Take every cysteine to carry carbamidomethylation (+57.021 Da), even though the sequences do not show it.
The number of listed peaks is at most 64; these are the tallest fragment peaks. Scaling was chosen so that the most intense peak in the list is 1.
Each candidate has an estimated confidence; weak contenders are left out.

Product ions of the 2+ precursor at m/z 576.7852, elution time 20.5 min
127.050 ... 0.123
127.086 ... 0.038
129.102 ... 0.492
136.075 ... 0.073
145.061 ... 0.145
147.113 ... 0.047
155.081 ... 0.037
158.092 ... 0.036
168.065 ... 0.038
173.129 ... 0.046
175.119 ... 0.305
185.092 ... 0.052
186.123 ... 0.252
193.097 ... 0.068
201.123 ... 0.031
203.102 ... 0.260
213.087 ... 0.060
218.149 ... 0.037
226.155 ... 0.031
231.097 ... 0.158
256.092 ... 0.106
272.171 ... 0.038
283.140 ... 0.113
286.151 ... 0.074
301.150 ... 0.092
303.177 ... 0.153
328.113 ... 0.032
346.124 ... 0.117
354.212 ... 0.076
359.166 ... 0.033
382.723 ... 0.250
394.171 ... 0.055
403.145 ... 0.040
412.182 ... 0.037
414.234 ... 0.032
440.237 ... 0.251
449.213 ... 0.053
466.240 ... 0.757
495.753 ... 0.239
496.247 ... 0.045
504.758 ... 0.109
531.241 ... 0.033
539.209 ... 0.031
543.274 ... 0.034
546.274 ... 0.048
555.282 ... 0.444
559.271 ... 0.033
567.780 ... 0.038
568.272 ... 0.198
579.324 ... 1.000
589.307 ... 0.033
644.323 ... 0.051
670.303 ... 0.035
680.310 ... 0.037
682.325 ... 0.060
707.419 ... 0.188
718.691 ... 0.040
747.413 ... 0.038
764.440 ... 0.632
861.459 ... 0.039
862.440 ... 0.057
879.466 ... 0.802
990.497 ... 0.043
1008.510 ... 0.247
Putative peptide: [Carbamyl]-TEDGKIYQR - very strong
Theoretical neutral mass: 1151.5571 Da
Precursor error: -1.1 ppm
Share of listed intensity explained: 69%
Bonds covered: 8 of 8
From protein: Succinate dehydrogenase [ubiquinone] flavoprotein subunit, mitochondrial (SDHA, P31040)
Residues: 163-171
Neutral mass: 1151.556 Da
Residues whose order the peaks leave open: none
Ion assignments:
ion	m/z
y1	175.12
y2	303.18
y3	466.24
y4	579.32
y5	707.42
y5^2+	354.21
y6	764.44
y6^2+	382.72
y7	879.47
y7^2+	440.24
y8	1008.51
y8^2+	504.76
b1	145.06
y1-17	158.09
y2-17	286.15
y3-17	449.21
y6-17	747.41
y7-18	861.46
y7-17	862.44
y8-18	990.50
y8-18^2+	495.75
y8-17^2+	496.25
b2-18	256.09
b6-17	670.30
p-18^2+	567.78
p-17^2+	568.27
int. GK	186.12
int. DGK	301.15
int. DGKI	414.23
immonium Y	136.08

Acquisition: The sample was sourced from Homo sapiens. Conditions of this sample: clinical group: histologically normal; time: fetal; material: testis; extract: basic reversed-phase peptide fractionation; method: basic reversed-phase fractionation, LTQ Orbitrap Elite; fraction: 03. Proteins were digested with trypsin. The fragments were produced by HCD.